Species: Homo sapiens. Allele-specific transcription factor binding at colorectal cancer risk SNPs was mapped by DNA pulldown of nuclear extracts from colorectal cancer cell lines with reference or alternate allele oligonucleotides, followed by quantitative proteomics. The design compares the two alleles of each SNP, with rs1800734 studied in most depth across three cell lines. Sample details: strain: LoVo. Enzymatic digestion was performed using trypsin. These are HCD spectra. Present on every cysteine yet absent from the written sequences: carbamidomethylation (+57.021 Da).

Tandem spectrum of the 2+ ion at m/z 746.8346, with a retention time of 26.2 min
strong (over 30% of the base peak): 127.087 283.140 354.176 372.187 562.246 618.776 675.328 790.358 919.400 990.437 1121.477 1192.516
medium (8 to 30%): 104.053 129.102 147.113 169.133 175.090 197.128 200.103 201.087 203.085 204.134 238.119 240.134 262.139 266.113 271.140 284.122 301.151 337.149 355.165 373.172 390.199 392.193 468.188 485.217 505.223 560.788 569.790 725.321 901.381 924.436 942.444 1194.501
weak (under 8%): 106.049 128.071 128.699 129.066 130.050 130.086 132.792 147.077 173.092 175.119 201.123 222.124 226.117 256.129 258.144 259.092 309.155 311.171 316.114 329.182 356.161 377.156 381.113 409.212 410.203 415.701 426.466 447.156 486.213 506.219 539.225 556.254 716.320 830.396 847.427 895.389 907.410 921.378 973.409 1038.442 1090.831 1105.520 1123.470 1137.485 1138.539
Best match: (+43.01)-EKAMAEDLGDQDK
Assignment confidence: 0.70
Also possible: EK(+43.01)AMAEDLGDQDK (0.30)
Protein: RNA polymerase-associated protein RTF1 homolog (RTF1, Q92541)
Residues: 519-531
Precursor neutral mass: 1491.655 Da
Peak assignments (best match):
mz,ion
104.053,immonium M
129.102,y1-H2O
130.086,y1-NH3
147.113,y1
173.092,internal AE-CO
175.090,internal AM-CO
201.087,internal AE
203.085,internal AM
262.139,y2
283.140,b2-H2O
284.122,b2-NH3
301.151,b2
316.114,internal AED
354.176,b3-H2O
355.165,b3-NH3
372.187,b3
373.172,y3-NH3
390.199,y3
447.156,internal MAED
485.217,b4-H2O
486.213,b9-NH3^2
505.223,y4
556.254,b5-H2O
562.246,y5
675.328,y6
790.358,y7
901.381,y8-H2O
919.400,y8
973.409,y9-NH3
990.437,y9
1121.477,y10
1192.516,y11